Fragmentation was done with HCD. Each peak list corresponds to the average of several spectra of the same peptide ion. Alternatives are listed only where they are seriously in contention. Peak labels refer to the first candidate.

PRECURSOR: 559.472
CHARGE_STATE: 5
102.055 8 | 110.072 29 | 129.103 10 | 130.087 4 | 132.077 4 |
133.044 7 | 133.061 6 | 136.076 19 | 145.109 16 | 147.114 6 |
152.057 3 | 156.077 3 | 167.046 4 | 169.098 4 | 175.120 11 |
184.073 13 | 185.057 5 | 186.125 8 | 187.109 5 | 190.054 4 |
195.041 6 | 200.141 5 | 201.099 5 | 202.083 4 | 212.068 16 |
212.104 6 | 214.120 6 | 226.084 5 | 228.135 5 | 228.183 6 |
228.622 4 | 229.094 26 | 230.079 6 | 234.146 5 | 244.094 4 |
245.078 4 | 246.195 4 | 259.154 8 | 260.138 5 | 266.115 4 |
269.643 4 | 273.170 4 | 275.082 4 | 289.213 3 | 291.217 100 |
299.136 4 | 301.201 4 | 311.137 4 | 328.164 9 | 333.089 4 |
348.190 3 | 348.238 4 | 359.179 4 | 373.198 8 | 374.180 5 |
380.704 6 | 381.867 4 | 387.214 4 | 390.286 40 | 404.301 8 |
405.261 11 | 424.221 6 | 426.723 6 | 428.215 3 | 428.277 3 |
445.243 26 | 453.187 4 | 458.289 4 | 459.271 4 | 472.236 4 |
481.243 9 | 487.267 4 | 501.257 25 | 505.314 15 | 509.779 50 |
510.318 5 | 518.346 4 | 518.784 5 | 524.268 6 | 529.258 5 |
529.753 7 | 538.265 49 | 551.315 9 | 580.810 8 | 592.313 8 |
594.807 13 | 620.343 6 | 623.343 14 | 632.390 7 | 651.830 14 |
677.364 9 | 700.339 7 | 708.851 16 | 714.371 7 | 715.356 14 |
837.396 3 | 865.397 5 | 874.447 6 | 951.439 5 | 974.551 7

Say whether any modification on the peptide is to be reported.
Yes. What should be reported: an iTRAQ 4-plex tag on the N-terminus, carbamidomethylation on C17 and an iTRAQ 4-plex tag on K22.

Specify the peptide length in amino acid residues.
It contains 22 residues.

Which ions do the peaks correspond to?
291.217 -> y1 +K[iTRAQ4plex]; 390.286 -> y2 +V; 505.314 -> y3 +D; 620.343 -> y4 +D; 677.364 -> y5 +G; 837.396 -> y6 +C[Carbamidomethyl]; 951.439 -> y7 +N; 259.154 -> b1 +[iTRAQ4plex]-N; 373.198 -> b2 +N; 623.343 -> b4 +IH; 380.704 -> b5++ +H; 424.221 -> b6++ +S; 481.243 -> b7++ +N; 538.265 -> b8++ +N; 359.179 -> b8+++; 594.807 -> b9++ +I; 651.830 -> b10++ +N; 708.851 -> b11++ +N; 472.236 -> b7-H2O++; 529.258 -> b8-H2O++; 529.753 -> b8-NH3++; 700.339 -> b11-NH3++; 458.289 -> a3; 184.073 -> SN-H2O internal; 186.125 -> NV-CO internal; 200.141 -> NI-CO internal; 201.099 -> NN-CO internal; 202.083 -> SN internal; 214.120 -> NV internal; 228.135 -> NI internal; 229.094 -> NN internal; 275.082 -> NC[Carbamidomethyl] internal; 328.164 -> NNV internal; 333.089 -> C[Carbamidomethyl]GD internal; 453.187 -> HSNN internal; 110.072 -> H immonium; 133.044 -> C(cam) immonium; 145.109 -> whole tag

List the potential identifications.
[iTRAQ4plex]-NNIHHSNNINNVNNVNC[Carbamidomethyl]GDDVK[iTRAQ4plex] [99%]

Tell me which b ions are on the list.
b1, b2, b4, b5, b6, b7, b8, b9, b10 and b11.

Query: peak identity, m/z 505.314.
The signal at m/z 505.314 corresponds to y3, namely the last 3 residues (DVK), charge 1+.

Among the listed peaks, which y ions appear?
y1, y2, y3, y4, y5, y6 and y7.